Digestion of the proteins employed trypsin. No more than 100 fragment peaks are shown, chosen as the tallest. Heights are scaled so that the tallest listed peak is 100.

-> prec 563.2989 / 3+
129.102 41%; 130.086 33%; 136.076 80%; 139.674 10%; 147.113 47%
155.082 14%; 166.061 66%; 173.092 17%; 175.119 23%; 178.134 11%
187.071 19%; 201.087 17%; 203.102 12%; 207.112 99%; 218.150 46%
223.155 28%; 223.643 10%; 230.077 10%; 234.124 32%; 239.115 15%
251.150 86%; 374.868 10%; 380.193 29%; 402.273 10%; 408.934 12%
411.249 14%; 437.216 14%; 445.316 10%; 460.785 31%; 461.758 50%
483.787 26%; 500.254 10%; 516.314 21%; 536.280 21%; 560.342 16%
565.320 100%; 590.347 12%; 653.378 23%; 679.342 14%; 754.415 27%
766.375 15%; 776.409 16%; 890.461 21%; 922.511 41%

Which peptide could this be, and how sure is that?
IHEGVTEPATHNALAK (confidence 0.99)

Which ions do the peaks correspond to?
y1 147.113, y2 218.150, y4 402.273, y5 516.314, y6 653.378, y7 754.415, y9 922.511, y9++ 461.758, b2 251.150, b3 380.193, b4 437.216, b5 536.280, b7 766.375, y1-H2O 129.102, y1-NH3 130.086, a2 223.155